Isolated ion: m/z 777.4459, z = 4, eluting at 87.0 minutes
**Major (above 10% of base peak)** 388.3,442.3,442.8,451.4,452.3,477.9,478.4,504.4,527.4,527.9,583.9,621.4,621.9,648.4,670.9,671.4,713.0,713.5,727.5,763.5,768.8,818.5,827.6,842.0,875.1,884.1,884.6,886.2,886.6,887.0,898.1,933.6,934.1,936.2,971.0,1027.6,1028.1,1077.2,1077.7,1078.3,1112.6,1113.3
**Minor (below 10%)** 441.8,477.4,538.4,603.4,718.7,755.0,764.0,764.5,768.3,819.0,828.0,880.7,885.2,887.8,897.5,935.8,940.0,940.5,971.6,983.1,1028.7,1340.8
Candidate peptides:
* [TMTpro]-TQGGSQTNYVLQTEELVAK[TMTpro]K[TMTpro] [99%]
Calculated monoisotopic mass: 3105.7492 Da
Backbone bonds with an ion: 11 of 19
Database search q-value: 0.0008
Neutral mass: 3105.754 Da
Labelled peaks: [(451.4, "y1"), (442.3, "y2 2+"), (477.9, "y3 2+"), (527.4, "y4 2+"), (713.0, "y7 2+"), (763.5, "y8 2+"), (827.6, "y9 2+"), (884.1, "y10 2+"), (933.6, "y11 2+"), (648.4, "b4"), (621.4, "b9 2+"), (1340.8, "b10"), (670.9, "b10 2+"), (727.5, "b11 2+"), (842.0, "b13 2+"), (971.0, "b15 2+"), (1027.6, "b16 2+"), (1077.2, "b17 2+"), (1112.6, "b18 2+"), (897.5, "b14-H2O 2+"), (583.9, "y5 2+ or y10-H2O 3+"), (452.3, "y1 13C")]

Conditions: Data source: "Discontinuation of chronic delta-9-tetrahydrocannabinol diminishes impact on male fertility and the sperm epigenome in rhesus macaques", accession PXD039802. Source species: Macaca mulatta. Sample conditions: run type: fraction series; material: seminal fluid; mixed conditions: pre-THC, moderate THC, heavy THC and post-discontinuation samples plus pooled reference. Proteolysis was carried out with trypsin. Instrument = Orbitrap Fusion. The fragment scans are low resolution (about ±0.5 m/z).